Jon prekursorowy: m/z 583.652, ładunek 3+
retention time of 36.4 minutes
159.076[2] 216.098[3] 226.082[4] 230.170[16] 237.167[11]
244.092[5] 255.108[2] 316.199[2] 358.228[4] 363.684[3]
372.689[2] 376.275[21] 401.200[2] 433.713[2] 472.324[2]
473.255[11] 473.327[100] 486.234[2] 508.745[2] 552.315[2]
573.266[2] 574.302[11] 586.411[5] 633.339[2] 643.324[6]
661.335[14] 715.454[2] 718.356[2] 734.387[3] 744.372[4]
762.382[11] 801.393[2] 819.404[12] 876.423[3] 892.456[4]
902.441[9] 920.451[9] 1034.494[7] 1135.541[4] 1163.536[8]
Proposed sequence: [TMT6plex]-QDTSTGTNELPK[TMT6plex] [99%]
Modifications: a TMT 6/10/11-plex tag on the N-terminus and a TMT 6/10/11-plex tag on K12
Calculated mass: 1747.9358 Da
Intensity explained: 91%
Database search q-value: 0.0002
Order taken from the database: none
Explained peaks: 473.33 y2, 376.28 y1, 230.17 intact tag, 661.34 b4, 819.40 b6, 473.26 b2, 237.17 y2^2, 574.30 b3, 762.38 b5, 920.45 b7, 902.44 b7-18, 1163.54 b9, 1034.49 b8, 643.32 b4-18, 586.41 y3, 244.09 internal-NE, 744.37 b5-18, 226.08 internal-NE-18, 358.23 b1, 892.46 a7, 1135.54 a9, 216.10 internal-TN, 734.39 a5, 801.39 b6-18, 633.34 a4, 715.45 y4, 159.08 internal-TG

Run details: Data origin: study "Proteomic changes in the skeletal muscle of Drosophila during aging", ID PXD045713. The sample was taken from Drosophila melanogaster. Enzyme: trypsin. Acquisition: HCD on Orbitrap Fusion.